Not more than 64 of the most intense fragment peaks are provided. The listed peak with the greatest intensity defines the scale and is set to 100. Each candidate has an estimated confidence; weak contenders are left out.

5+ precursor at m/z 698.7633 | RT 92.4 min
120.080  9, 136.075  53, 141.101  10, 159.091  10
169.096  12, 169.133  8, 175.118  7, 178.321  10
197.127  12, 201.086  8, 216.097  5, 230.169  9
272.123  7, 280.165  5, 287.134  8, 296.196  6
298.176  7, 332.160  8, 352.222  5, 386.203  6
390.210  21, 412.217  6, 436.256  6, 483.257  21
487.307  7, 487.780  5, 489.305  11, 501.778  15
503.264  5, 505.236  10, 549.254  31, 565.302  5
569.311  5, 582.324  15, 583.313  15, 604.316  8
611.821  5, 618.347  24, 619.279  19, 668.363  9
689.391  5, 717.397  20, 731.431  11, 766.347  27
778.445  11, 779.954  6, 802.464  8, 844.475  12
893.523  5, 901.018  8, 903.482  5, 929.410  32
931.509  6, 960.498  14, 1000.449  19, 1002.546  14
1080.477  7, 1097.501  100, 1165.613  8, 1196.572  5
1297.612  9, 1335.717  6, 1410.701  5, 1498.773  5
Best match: MK[+229.1629]EIAEAYLGYPVTNAVITVPAYFNDSQR
Posterior probability: 99%
Modifications: a TMT 6/10/11-plex tag on K2
Formula: C156[13C]4H246N37[15N]O47S
Error: -1.5 ppm
Protein match: Heat shock 70 kDa protein 1A (HSPA1A, P0DMV8)
Residues: 127-155
Organism: Homo sapiens
Measured neutral mass: 3488.780 Da
Ion assignments: [(120.080, "Imm-F"), (136.075, "Imm-Y"), (141.101, "int PA-CO"), (169.096, "int PA"), (169.133, "int PV-CO"), (175.118, "y1"), (197.127, "int PV"), (201.086, "int AE"), (216.097, "int TN"), (230.169, "intact tag"), (272.123, "int AEA"), (280.165, "int PVT-H2O"), (287.134, "int TNA"), (298.176, "int PVT"), (332.160, "int PAY"), (386.203, "int VTNA"), (390.210, "y3"), (412.217, "int PVTN"), (483.257, "int PVTNA"), (487.307, "int K[+229.1629]E"), (489.305, "b2"), (501.778, "b7++"), (505.236, "y4"), (549.254, "y9++"), (582.324, "int PVTNAV"), (583.313, "b8++"), (618.347, "b3"), (619.279, "y5"), (668.363, "b10++"), (731.431, "b4"), (766.347, "y6"), (802.464, "b5"), (929.410, "y7"), (931.509, "b6"), (1000.449, "y8"), (1002.546, "b7"), (1080.477, "y9-NH3"), (1097.501, "y9"), (1165.613, "b8"), (1196.572, "y10"), (1297.612, "y11"), (1335.717, "b10"), (1410.701, "y12"), (1498.773, "b11")]

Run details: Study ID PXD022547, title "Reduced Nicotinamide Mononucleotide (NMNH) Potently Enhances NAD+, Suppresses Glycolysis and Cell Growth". In terms of species, the sample is from Homo sapiens. Conditions of this sample: material: cultured cells. The protease here was trypsin. The fragmentation method was HCD, and the measurements were made on Orbitrap Fusion Lumos.